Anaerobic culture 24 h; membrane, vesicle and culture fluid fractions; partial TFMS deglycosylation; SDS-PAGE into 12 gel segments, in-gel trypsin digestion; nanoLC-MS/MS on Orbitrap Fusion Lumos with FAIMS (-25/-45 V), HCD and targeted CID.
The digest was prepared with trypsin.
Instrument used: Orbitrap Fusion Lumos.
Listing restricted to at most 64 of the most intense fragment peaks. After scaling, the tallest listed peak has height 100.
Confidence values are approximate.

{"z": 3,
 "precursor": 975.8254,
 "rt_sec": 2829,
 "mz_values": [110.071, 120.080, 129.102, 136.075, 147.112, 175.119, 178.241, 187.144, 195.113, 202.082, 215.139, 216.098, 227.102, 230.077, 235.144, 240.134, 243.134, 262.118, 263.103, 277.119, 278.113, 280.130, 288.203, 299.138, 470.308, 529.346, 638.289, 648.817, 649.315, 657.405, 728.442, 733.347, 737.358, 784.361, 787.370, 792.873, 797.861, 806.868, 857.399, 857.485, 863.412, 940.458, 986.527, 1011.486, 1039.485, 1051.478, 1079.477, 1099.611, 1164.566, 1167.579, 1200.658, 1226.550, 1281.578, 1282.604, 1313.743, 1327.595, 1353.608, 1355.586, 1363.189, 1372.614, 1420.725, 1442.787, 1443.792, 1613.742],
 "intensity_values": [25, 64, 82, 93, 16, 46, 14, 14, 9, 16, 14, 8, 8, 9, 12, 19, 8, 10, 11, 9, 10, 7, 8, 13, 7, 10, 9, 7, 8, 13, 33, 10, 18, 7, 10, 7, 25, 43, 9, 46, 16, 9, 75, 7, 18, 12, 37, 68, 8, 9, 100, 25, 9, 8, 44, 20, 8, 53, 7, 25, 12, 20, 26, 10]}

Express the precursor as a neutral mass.
2924.454 Da, from (m/z − 1.00728) × 3.

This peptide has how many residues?
25 residues in total.

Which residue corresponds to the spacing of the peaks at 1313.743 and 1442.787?
Difference 129.044, in line with glutamate (E) (residue mass 129.043).

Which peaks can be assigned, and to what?
| m/z | ion |
|---|---|
| 175.119 | y1 +R |
| 288.203 | y2 +L |
| 529.346 | y4 +QL |
| 657.405 | y5 +Q |
| 728.442 | y6 +A |
| 857.485 | y7 +E |
| 986.527 | y8 +E |
| 1099.611 | y9 +L |
| 1200.658 | y10 +T |
| 1313.743 | y11 +I |
| 1442.787 | y12 +E |
| 202.082 | b2 +SN |
| 787.370 | b8 |
| 1079.477 | b10 +YE |
| 1226.550 | b11 +F |
| 1355.586 | b12 +E |
| 806.868 | b14 2+ +KE |
| 863.412 | b15 2+ +I |
| 797.861 | b14-H2O 2+ |
| 1051.478 | a10 |
| 1327.595 | a12 |
| 187.144 | IT-CO internal |
| 215.139 | IT internal |
| 230.077 | ND internal |
| 243.134 | EI internal |
| 277.119 | EF internal |
| 120.080 | Imm-F |
| 136.075 | Imm-Y |
| 1443.792 | y12 iso1 |

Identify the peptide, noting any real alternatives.
SNDGGLSRYEFEKEITLEEAQQLLR
How sure: 0.99